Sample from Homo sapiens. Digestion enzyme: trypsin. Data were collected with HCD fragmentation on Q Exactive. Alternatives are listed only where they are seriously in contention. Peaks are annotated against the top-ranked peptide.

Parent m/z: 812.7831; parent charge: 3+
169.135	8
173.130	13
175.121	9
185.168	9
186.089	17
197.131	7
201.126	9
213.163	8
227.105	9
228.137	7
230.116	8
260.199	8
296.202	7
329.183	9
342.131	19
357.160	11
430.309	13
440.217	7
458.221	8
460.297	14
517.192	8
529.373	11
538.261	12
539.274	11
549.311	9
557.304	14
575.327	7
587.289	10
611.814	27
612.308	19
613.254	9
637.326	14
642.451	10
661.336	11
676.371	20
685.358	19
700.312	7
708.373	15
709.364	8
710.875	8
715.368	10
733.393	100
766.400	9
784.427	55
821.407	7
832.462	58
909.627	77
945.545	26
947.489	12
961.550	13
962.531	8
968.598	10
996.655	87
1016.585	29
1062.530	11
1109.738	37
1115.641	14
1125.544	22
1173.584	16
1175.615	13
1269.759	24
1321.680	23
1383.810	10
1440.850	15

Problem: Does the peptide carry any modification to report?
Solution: No, there is none to report.

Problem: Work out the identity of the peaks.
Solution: 175.121 = y1 +R; 460.297 = y4 +ATL; 575.327 = y5 +D; 676.371 = y6 +T; 733.393 = y7 +G; 832.462 = y8 +V; 945.545 = y9 +L; 1016.585 = y10 +A; 1115.641 = y11 +V; 230.116 = b3 +TGA; 329.183 = b4 +V; 557.304 = b6 +EV; 685.358 = b7 +Q; 784.427 = b8 +V; 1125.544 = b11 +PED; 1321.680 = b13 +PV; 440.217 = b5-H2O; 169.135 = int. VP-CO; 185.168 = int. LV-CO; 197.131 = int. VP; 213.163 = int. LV; 227.105 = int. PE; 228.137 = int. VQ; 296.202 = int. PVV; 342.131 = int. PED; 637.326 = int. PEDPVV

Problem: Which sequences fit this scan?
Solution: TGAVEVQVPEDPVVALVGTDATLR
Reliability: 99%

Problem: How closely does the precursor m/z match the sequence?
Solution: The m/z should be 812.7709 in theory, so the error is +15.1 ppm.

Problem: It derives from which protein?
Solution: CD276 antigen (CD276, Q5ZPR3), residues 244 to 267.

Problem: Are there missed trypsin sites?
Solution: No site was missed.